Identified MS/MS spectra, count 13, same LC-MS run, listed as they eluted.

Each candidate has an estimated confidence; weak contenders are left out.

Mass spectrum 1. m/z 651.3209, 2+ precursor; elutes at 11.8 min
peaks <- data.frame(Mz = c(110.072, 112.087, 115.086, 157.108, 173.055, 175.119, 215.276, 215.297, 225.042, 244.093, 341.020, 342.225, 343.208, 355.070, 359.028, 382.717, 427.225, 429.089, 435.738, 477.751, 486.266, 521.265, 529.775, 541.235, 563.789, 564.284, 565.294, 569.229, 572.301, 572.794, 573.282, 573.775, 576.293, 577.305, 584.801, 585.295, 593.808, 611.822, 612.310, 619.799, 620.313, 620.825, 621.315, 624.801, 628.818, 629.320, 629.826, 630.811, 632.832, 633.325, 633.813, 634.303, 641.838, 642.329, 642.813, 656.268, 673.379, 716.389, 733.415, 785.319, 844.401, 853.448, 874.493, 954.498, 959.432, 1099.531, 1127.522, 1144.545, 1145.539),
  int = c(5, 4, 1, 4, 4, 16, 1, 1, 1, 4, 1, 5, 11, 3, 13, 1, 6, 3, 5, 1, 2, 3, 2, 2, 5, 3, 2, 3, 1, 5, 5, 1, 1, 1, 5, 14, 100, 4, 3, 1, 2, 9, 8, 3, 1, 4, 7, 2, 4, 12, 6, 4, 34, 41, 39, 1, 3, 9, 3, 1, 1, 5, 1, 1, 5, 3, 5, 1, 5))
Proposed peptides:
1) DGASTHSFRPAR	99%
Peak labels:
immonium H	110.072
immonium R-NH3	112.087
y1-H2O	157.108
b2	173.055
y1	175.119
b3	244.093
y3	343.208
y7-NH3++	427.225
y7++	435.738
y8-NH3++	477.751
y8++	486.266
y9-NH3++	521.265
y9++	529.775
a6	541.235
y10++	565.294
b6	569.229
y11-H2O++	584.801
y11-NH3++	585.295
y11++	593.808
precursor-NH3++	642.813
b7	656.268
y6-NH3	716.389
y6	733.415
b8-H2O	785.319
y7-NH3	853.448
y8-NH3	954.498
b9	959.432
a11	1099.531
b11	1127.522

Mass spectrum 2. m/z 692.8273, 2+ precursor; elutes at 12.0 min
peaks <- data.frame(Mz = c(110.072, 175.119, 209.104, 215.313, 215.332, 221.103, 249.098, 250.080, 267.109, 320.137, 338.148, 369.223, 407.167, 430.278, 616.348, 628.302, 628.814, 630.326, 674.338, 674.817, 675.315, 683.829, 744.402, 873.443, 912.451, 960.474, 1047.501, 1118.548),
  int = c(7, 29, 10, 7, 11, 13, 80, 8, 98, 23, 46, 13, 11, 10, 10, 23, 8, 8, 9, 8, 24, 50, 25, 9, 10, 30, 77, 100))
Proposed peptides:
1) EHWGMPPVFER	90%
Peak labels:
immonium H	110.072
y1	175.119
b2-H2O	249.098
b2	267.109
y10++	628.302
y5-NH3	630.326
precursor-H2O++	683.829
y6	744.402
y9	1118.548

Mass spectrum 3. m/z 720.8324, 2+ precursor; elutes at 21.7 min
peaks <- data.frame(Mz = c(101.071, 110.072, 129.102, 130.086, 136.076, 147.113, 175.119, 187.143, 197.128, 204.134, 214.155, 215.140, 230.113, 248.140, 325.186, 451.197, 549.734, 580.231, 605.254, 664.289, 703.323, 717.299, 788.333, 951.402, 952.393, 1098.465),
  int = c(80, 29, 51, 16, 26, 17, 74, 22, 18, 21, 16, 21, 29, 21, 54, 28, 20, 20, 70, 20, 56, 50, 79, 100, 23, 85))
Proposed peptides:
1) LTQFYAHESC(+57.02)GK	99%
Peak labels:
immonium Q	101.071
immonium H	110.072
y1-H2O	129.102
y1-NH3	130.086
immonium Y	136.076
y1	147.113
a2	187.143
b2-H2O	197.128
y2	204.134
b2	215.140
internal TQ	230.113
b3-H2O	325.186
y4	451.197
y9++	549.734
y5	580.231
y10-NH3++	605.254
y11++	664.289
y6	717.299
y7	788.333
y8	951.402
y9	1098.465

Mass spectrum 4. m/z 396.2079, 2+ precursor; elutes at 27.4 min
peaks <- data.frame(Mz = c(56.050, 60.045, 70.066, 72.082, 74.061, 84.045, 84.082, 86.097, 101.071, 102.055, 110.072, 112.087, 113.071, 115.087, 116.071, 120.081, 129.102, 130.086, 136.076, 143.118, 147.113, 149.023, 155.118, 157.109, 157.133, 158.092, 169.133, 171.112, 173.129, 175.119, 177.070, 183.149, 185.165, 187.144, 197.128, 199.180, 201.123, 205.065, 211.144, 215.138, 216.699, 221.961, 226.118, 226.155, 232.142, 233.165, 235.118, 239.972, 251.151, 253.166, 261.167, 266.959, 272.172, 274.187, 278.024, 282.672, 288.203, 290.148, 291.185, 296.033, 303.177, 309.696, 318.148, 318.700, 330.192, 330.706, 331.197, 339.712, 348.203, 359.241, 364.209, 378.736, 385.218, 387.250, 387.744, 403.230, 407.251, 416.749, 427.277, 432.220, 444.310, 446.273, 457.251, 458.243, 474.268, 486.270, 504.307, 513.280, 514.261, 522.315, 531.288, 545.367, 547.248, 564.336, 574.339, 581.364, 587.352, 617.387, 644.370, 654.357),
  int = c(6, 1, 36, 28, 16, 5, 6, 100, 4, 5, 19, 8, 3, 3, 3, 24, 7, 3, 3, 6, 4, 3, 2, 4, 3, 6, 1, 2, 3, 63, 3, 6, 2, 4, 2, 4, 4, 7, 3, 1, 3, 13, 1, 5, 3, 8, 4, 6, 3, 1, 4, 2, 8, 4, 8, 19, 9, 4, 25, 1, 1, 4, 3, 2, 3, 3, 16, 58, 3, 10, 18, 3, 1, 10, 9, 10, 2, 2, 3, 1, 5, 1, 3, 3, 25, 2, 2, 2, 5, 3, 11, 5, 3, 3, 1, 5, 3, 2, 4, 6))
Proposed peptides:
1) M(+15.99)GIDALR	99%
Peak labels:
immonium L/I	86.097
immonium R-NH3	112.087
y1-H2O	157.109
y1-NH3	158.092
y1	175.119
a2	177.070
b2	205.065
y2	288.203
b3	318.148
y3	359.241
precursor-CH4SO++	364.209
y4	474.268
y5	587.352
y6	644.370

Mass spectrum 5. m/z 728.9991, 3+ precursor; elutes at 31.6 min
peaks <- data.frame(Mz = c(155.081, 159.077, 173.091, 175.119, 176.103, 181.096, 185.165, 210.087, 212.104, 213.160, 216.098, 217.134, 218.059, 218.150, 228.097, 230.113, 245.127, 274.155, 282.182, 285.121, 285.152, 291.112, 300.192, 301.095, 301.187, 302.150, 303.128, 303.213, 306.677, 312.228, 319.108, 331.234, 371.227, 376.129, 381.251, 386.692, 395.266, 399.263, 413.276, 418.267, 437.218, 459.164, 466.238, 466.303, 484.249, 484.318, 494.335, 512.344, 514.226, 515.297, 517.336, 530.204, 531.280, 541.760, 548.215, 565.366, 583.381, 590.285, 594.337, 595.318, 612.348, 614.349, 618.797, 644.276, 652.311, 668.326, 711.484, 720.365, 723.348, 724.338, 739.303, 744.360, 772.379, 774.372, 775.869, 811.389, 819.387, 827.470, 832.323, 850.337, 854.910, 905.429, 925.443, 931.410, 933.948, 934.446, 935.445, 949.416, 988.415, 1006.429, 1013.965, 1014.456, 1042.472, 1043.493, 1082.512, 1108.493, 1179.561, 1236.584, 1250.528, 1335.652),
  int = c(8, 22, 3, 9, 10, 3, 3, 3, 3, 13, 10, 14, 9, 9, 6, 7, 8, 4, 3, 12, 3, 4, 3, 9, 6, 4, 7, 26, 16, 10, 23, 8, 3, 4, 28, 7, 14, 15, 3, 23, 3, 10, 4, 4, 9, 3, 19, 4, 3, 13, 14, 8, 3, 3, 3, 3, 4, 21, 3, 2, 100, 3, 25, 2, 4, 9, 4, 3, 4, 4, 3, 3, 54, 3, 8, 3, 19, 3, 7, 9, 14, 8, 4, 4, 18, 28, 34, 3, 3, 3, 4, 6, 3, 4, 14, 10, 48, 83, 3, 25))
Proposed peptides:
1) TGC(+57.02)GTASSQVGPFYC(+57.02)PPDRK	99%
Peak labels:
internal GP	155.081
b2	159.077
internal TA	173.091
internal GTA-H2O	212.104
internal SQ	216.098
internal PF-CO	217.134
internal GC(+57.02)	218.059
internal GTA	230.113
internal PF	245.127
internal SSQ-H2O	285.121
a3	291.112
b3-H2O	301.095
internal GPF	302.150
internal SSQ	303.128
y2	303.213
y5++	306.677
b3	319.108
b4	376.129
y6++	386.692
b5-H2O	459.164
internal PPDR	466.238
y4	515.297
b6-H2O	530.204
y8++	541.760
b6	548.215
y9++	590.285
y5-H2O	594.337
y5-NH3	595.318
y5	612.348
y10++	618.797
y11++	668.326
y12-H2O++	723.348
y6	772.379
y13++	775.869
y14++	819.387
b9-H2O	832.323
b9	850.337
y15++	854.910
y16++	905.429
y17-NH3++	925.443
y17++	933.948
y17++ isotope	934.446
y7	935.445
b10	949.416
b11-H2O	988.415
b11	1006.429
y18++	1013.965
y19++	1042.472
y8	1082.512
y9	1179.561
y10	1236.584
y11	1335.652

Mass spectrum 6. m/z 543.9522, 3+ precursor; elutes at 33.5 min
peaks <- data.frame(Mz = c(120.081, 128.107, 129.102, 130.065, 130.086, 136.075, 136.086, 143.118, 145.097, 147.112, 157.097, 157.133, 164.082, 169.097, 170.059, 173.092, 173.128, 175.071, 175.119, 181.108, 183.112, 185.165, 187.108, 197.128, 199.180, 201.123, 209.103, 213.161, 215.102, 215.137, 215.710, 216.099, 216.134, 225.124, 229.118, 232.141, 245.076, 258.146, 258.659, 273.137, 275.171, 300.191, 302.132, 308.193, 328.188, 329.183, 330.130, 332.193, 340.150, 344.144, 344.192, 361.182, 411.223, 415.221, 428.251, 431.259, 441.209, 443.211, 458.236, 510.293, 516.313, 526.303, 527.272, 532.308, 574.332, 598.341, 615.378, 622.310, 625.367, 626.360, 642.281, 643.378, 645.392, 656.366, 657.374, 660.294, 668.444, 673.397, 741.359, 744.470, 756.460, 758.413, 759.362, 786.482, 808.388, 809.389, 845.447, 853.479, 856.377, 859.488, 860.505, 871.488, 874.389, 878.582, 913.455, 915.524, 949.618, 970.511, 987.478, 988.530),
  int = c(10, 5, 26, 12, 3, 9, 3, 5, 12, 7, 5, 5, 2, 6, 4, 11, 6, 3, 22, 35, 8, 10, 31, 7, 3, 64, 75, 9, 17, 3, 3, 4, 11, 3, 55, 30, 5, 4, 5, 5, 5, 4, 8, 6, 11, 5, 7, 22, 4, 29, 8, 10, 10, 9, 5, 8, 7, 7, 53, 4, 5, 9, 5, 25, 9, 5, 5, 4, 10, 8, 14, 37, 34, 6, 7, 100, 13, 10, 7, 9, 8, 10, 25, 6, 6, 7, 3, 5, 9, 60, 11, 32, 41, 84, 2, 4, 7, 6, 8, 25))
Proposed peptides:
1) SKQSLVLDVDSPEGR	99%
Peak labels:
y1	175.119
b2	216.134
y2	232.141
y5++	273.137
internal SLV	300.191
internal VDS	302.132
internal VLD	328.188
internal QSL	329.183
internal DVD	330.130
b3	344.192
y3	361.182
internal QSLV	428.251
y4-NH3	441.209
y4	458.236
b5-H2O	526.303
a6	615.378
b6-H2O	625.367
y6-H2O	642.281
b6	643.378
y6	660.294
b7	756.460
y7	759.362
b8-H2O	853.479
y8-H2O	856.377
b8	871.488
y8	874.389
y9	987.478
Likely also present: VEDVLTVGQK [z=2] - y1 147.112, b2 229.118, y2 275.171, y3 332.193, b3 344.144, y4 431.259, b4 443.211, y5 532.308, y6 645.392, y8 859.488, y9 988.530

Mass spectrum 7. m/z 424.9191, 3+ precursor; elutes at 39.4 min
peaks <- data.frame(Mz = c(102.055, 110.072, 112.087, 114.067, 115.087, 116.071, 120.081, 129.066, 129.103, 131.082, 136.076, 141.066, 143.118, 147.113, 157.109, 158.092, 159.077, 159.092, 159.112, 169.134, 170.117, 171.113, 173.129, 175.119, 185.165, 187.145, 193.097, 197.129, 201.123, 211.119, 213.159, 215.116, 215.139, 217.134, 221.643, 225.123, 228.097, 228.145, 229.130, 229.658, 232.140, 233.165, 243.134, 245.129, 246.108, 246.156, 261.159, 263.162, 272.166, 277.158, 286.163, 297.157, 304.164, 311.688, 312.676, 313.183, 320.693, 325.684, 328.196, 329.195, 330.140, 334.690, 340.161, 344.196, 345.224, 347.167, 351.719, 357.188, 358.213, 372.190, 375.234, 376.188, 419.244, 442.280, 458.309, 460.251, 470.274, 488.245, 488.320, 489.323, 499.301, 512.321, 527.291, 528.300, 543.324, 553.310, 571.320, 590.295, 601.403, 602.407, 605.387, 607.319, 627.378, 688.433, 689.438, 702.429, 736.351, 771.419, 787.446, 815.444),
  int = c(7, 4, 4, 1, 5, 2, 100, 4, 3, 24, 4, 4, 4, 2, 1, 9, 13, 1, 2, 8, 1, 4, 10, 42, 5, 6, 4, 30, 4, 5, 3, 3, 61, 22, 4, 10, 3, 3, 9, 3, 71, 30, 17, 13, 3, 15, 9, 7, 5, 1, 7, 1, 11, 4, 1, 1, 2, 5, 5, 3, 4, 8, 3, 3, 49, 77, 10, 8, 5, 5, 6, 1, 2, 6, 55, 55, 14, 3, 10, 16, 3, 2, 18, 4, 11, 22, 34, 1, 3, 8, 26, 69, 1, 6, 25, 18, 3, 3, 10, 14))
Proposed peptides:
1) ARELTPFIVAR	99%
Peak labels:
immonium E	102.055
immonium R-NH3	112.087
immonium F	120.081
y1-H2O	157.109
y1-NH3	158.092
y1	175.119
b2-NH3	211.119
b2	228.145
y2-NH3	229.130
y4++	229.658
y2	246.156
b5-H2O++	277.158
b5++	286.163
b6-H2O++	325.684
y3-NH3	328.196
a3	329.195
b6++	334.690
b3-NH3	340.161
y3	345.224
y6++	351.719
b3	357.188
internal PFI	358.213
precursor-NH3+++	419.244
a4	442.280
y4	458.309
b4	470.274
a5	543.324
b5-H2O	553.310
b5	571.320
y6	702.429
a7	787.446
b7	815.444

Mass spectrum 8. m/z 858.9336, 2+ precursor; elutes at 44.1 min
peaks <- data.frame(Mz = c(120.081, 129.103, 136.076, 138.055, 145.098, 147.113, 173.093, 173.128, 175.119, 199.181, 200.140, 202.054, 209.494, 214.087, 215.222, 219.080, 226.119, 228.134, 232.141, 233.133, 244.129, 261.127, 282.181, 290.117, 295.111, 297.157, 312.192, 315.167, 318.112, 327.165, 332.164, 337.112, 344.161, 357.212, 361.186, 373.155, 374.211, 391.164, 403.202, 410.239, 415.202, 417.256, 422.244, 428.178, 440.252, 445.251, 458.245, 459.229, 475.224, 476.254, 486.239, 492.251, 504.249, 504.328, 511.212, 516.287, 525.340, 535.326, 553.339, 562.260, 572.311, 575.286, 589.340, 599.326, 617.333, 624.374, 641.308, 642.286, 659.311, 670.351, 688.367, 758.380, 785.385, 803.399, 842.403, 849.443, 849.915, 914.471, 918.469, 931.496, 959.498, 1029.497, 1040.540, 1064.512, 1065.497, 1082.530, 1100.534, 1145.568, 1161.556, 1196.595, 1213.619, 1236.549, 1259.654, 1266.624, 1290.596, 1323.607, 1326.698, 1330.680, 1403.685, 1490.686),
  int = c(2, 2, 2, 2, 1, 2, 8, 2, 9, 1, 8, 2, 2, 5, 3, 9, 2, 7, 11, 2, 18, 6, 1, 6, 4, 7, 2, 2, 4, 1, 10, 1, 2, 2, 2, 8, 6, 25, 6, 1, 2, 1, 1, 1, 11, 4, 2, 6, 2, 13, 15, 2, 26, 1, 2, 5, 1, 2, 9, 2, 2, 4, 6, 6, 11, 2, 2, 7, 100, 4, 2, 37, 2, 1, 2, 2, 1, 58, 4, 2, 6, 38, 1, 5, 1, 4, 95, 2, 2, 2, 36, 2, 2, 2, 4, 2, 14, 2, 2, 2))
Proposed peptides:
1) TAAM(+15.99)LIADGVVPSNEGR	99%
Peak labels:
a2	145.098
b2	173.093
y1	175.119
internal AM(+15.99)	219.080
b3-H2O	226.119
y2	232.141
internal M(+15.99)L-CO	233.133
b3	244.129
internal M(+15.99)L	261.127
internal AAM(+15.99)	290.117
b4-CH4SO	327.165
internal AM(+15.99)L	332.164
y3	361.186
b4-H2O	373.155
internal M(+15.99)LI	374.211
b4	391.164
internal AAM(+15.99)L	403.202
internal PSNE	428.178
b5-CH4SO	440.252
internal AM(+15.99)LI	445.251
y4	475.224
a5	476.254
b5-H2O	486.239
b5	504.249
b6-CH4SO	553.339
y5	562.260
a6	589.340
b6-H2O	599.326
b6	617.333
b7-CH4SO	624.374
y6-NH3	642.286
y6	659.311
b7	688.367
y7	758.380
b8-H2O	785.385
b8	803.399
b9-H2O	842.403
y9	914.471
y10	1029.497
b11-H2O	1040.540
y11-H2O	1082.530
y11	1100.534
y12-NH3	1196.595
y12	1213.619
y13	1326.698

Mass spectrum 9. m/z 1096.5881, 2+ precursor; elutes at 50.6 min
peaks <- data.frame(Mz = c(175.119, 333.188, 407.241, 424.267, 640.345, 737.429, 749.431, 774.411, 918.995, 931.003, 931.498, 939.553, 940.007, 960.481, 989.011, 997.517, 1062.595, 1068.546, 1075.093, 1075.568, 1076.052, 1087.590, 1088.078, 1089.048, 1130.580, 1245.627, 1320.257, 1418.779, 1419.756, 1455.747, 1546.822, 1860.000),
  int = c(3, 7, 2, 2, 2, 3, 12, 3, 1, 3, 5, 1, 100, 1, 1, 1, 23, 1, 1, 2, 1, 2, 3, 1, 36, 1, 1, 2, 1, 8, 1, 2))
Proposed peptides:
1) VVDPLGRPIDGLGEIQAEGTR	90%
Peak labels:
y1	175.119
y3	333.188
internal PLGR	424.267
b7	737.429
y7	774.411
y18-H2O++	931.003
y18-NH3++	931.498
y18++	940.007
y9	960.481
y19-NH3++	989.011
y19++	997.517
b10	1062.595
precursor-H2O++	1087.590
precursor-NH3++	1088.078
y11	1130.580
b14	1418.779
y14	1455.747
b18	1860.000

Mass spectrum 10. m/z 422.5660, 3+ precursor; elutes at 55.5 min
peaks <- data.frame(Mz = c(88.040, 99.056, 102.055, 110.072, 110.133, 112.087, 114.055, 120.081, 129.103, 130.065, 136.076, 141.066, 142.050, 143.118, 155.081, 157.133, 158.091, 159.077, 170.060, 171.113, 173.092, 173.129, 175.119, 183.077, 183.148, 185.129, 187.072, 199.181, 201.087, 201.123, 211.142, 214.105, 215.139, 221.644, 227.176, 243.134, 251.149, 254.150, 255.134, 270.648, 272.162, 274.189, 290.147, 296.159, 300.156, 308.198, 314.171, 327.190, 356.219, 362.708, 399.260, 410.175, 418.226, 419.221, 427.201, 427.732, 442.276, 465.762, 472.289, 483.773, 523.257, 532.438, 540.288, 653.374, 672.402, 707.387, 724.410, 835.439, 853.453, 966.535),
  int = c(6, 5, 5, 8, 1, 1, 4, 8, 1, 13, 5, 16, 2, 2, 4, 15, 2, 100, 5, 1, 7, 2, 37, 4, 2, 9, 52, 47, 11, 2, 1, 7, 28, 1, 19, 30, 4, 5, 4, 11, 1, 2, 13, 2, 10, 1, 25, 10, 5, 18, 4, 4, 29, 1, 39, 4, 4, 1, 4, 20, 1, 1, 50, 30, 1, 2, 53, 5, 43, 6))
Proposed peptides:
1) DALLEALLHDR	99%
Peak labels:
a1	88.040
immonium E	102.055
immonium H	110.072
immonium R-NH3	112.087
internal AL-CO	157.133
y1-NH3	158.091
a2	159.077
internal EA-CO	173.092
y1	175.119
internal EA-H2O	183.077
internal AL	185.129
b2	187.072
internal LL-CO	199.181
internal EA	201.087
y3++	214.105
internal LE-CO	215.139
internal LL	227.176
internal LE	243.134
internal LH	251.149
y4++	270.648
a3	272.162
y2	290.147
internal LEA-H2O	296.159
b3	300.156
internal LEA	314.171
y5++	327.190
internal LLE	356.219
y6++	362.708
y3-NH3	410.175
y7-H2O++	418.226
y3	427.201
y8++	483.773
y4-NH3	523.257
y4	540.288
y5	653.374
y6-NH3	707.387
y6	724.410
y7-H2O	835.439
y7	853.453
y8	966.535

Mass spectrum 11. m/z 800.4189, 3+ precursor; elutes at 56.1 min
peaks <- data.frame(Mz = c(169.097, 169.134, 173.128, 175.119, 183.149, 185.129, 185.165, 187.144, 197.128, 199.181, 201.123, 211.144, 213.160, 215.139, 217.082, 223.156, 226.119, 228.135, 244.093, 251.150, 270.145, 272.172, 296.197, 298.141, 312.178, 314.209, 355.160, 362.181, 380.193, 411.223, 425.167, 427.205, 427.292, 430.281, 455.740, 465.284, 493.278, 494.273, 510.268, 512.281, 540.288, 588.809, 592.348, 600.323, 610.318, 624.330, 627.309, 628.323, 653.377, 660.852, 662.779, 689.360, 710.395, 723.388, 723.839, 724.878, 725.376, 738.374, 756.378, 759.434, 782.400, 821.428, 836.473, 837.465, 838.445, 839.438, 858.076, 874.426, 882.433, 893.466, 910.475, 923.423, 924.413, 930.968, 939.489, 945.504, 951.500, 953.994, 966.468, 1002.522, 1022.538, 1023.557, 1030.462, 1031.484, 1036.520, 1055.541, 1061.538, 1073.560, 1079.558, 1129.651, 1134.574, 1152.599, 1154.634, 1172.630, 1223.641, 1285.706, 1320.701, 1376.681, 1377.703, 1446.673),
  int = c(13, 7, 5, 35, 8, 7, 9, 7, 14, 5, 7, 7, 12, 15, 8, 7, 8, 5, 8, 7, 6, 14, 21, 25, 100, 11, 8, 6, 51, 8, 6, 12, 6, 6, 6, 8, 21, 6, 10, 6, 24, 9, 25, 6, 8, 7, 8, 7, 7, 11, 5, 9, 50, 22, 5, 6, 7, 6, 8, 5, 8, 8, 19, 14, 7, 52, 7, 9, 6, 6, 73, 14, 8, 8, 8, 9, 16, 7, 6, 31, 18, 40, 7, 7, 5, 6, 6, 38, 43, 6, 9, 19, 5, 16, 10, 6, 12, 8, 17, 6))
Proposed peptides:
1) LEHIVMIDAGPAELAEGILDHR	99%
Peak labels:
internal PA	169.097
y1	175.119
internal LA	185.129
internal IV-CO	185.165
internal IV	213.160
a2	215.139
internal HI-CO	223.156
internal AGP	226.119
internal DAG	244.093
internal HI	251.150
internal PAE	298.141
y2	312.178
internal GPAE	355.160
b3-H2O	362.181
b3	380.193
y7-H2O++	411.223
y3	427.205
y8++	455.740
a4	465.284
b4	493.278
y9++	512.281
y4	540.288
b11++	588.809
b5	592.348
b12++	624.330
y5	653.377
y12++	660.852
y13++	689.360
y6	710.395
b6	723.388
y14++	724.878
y14++ isotope	725.376
y15++	782.400
y7-H2O	821.428
b7	836.473
y7	839.438
y8	910.475
b8	951.500
y18++	953.994
b9	1022.538
y9	1023.557
b10-H2O	1061.538
b10	1079.558
y10	1152.599
y11	1223.641
y12	1320.701
b13	1376.681
y13	1377.703
Likely also present: ITVLVAGGELTDALAR [z=2] - b3 314.209, b4 427.292, y4 430.281, y7 759.434, y9 945.504, y10 1002.522, y11 1073.560, y12 1172.630, y13 1285.706

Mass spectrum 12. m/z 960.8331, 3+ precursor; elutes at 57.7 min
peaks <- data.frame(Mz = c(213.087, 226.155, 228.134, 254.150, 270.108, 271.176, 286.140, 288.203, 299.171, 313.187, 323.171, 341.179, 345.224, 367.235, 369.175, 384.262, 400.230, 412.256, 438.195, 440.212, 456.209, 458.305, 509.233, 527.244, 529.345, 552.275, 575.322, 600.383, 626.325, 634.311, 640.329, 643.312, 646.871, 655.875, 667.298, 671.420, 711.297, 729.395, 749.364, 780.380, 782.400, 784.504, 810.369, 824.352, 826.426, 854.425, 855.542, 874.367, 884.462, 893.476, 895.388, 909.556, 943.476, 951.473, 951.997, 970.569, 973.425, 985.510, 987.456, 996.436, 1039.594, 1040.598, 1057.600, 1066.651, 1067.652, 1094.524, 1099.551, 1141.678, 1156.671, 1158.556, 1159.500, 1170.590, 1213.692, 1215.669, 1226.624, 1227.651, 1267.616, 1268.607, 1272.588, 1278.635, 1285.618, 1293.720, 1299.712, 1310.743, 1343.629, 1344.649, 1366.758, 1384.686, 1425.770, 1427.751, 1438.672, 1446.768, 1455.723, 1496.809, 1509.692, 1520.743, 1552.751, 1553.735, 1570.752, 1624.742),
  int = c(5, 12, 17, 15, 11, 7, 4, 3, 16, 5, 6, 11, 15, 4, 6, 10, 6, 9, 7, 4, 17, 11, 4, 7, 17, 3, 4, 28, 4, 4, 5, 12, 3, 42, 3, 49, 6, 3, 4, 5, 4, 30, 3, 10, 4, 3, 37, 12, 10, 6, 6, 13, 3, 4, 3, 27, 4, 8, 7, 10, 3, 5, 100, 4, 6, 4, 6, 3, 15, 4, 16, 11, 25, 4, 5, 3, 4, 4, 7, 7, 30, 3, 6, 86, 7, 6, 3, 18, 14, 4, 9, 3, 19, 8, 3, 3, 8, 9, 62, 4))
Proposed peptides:
1) AGVALYTAHTNADVADPGVSDALAAALGLR	99%
Peak labels:
internal DP	213.087
b3	228.134
internal PGV	254.150
internal DPG	270.108
y2-NH3	271.176
internal ADV	286.140
y2	288.203
b4	299.171
internal AALG	313.187
internal PGVS	341.179
y3	345.224
internal DPGV	369.175
a5	384.262
b5	412.256
internal PGVSD	456.209
y4	458.305
internal PGVSDA	527.244
y5	529.345
b6	575.322
y6	600.383
b13-H2O++	634.311
b13++	643.312
y14-H2O++	646.871
y14++	655.875
y7	671.420
b8-H2O	729.395
y8	784.504
y9	855.542
b9	884.462
y10	970.569
b10	985.510
y11-H2O	1039.594
y11	1057.600
b11	1099.551
y12	1156.671
b12	1170.590
y13	1213.692
b13-H2O	1267.616
b13	1285.618
y14-NH3	1293.720
y14	1310.743
b14	1384.686
y15	1425.770
b15	1455.723
y16	1496.809
b16-H2O	1552.751
b16-NH3	1553.735
b16	1570.752

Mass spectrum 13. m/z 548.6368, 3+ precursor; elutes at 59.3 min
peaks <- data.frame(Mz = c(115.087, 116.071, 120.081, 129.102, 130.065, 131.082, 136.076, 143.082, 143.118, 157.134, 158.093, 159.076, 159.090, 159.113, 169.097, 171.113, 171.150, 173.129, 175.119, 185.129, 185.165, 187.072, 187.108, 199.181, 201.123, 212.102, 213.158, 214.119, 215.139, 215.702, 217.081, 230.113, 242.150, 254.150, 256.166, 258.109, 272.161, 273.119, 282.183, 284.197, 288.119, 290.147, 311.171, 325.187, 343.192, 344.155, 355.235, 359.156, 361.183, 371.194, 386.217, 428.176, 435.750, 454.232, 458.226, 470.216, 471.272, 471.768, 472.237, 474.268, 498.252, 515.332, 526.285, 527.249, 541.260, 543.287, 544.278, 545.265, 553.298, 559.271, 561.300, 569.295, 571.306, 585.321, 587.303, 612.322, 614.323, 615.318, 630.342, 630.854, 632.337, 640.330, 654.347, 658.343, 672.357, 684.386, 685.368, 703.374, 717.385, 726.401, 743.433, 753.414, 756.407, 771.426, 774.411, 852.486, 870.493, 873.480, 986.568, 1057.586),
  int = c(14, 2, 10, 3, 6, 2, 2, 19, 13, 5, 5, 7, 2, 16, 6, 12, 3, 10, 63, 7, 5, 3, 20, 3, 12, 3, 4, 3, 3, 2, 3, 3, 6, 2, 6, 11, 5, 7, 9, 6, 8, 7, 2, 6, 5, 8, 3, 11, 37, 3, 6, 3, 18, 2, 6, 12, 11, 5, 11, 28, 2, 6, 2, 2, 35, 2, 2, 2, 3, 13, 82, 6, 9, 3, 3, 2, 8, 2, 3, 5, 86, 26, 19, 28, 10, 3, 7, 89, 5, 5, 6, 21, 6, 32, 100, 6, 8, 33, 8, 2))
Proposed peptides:
1) VSITDAALVAAASLADR	99%
Peak labels:
internal AA-CO	115.087
internal AS-CO	131.082
internal AA	143.082
internal VA-CO	143.118
internal AL-CO	157.134
y1-NH3	158.093
internal AS	159.076
a2	159.113
b2-H2O	169.097
internal VA	171.113
internal SI-CO	173.129
y1	175.119
internal AL	185.129
internal LV-CO	185.165
internal DA	187.072
b2	187.108
internal SI	201.123
internal AAS-H2O	212.102
internal LV	213.158
internal AAA	214.119
internal IT	215.139
internal TD	217.081
internal AAS	230.113
internal VAA	242.150
internal ASL-H2O	254.150
internal AAL	256.166
internal DAA	258.109
internal ASL	272.161
y2-NH3	273.119
b3-H2O	282.183
internal ALV	284.197
internal TDA	288.119
y2	290.147
y3-NH3	344.155
internal AALV	355.235
internal TDAA	359.156
y3	361.183
internal DAAL	371.194
y4	474.268
b5-H2O	498.252
y5-H2O	543.287
y5-NH3	544.278
y5	561.300
b6-H2O	569.295
b6	587.303
y6-H2O	614.323
a7	630.342
y6	632.337
b7-H2O	640.330
b7	658.343
y7-H2O	685.368
y7	703.374
a8	743.433
b8-H2O	753.414
y8-H2O	756.407
b8	771.426
y8	774.411
b9-H2O	852.486
b9	870.493
y9	873.480
y10	986.568

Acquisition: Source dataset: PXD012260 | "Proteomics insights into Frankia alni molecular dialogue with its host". Sample species: Frankia alni ACN14a. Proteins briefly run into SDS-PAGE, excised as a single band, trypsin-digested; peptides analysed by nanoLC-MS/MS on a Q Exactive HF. Conditions of this sample: strain: ACN14a. The proteins underwent trypsin digestion.